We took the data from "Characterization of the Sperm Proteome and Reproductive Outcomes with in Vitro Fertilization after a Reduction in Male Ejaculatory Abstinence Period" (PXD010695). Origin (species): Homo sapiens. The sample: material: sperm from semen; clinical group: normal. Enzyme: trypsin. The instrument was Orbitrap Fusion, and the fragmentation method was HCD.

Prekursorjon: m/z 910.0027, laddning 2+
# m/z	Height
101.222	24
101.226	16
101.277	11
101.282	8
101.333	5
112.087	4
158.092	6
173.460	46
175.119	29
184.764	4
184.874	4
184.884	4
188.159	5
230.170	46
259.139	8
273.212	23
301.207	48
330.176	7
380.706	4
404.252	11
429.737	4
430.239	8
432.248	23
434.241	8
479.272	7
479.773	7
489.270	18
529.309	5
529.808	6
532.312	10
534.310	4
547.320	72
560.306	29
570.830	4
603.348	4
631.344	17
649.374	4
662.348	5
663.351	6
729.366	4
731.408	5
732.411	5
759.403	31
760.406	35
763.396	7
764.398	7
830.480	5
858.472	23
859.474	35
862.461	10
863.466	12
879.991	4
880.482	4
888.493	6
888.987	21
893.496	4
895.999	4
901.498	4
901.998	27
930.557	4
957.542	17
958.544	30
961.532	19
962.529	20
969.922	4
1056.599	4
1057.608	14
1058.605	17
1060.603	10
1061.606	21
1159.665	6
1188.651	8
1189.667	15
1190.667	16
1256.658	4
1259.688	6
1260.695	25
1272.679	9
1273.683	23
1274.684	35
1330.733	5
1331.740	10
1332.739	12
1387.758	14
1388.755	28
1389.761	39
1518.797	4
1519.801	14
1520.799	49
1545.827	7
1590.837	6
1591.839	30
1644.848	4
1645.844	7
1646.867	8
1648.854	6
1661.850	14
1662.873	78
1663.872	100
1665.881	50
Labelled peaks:
y1 +R	175.119
y4 +SAT	434.241
y5 +L	547.320
y6 +D	662.348
y7 +T	763.396
y8 +V	862.461
y9 +V	961.532
y10 +V	1060.603
y11 +Q	1188.651
y12 +A	1259.688
y13 +A	1330.733
y14 +G	1387.758
y15 +M	1518.797
b1 +[+229.1629]-A	301.207
b2 +M	432.248
b3 +G	489.270
b4 +A	560.306
b5 +A	631.344
b6 +Q	759.403
b7 +V	858.472
b8 +V	957.542
b9 +V	1056.599
b11 +TD	1272.679
y1-NH3	158.092
y2-NH3	259.139
y3-NH3	330.176
y5-H2O	529.309
a1	273.212
a2	404.252
a4	532.312
a5	603.348
a6	731.408
a7	830.480
immonium R-NH3	112.087
whole tag	230.170
y9 iso1	962.529
Leading candidate: [+229.1629]-AMGAAQVVVTDLSATR
Match probability: 0.99
Competing matches: none close
Modified residues: a TMT 6/10/11-plex tag on the N-terminus
Chemical formula: C74[13C]4H136N21[15N]O25S
Precursor mass error: +2.0 ppm
Explained intensity: 36%
Bonds covered: 13 of 15
Precursor neutral mass: 1817.991 Da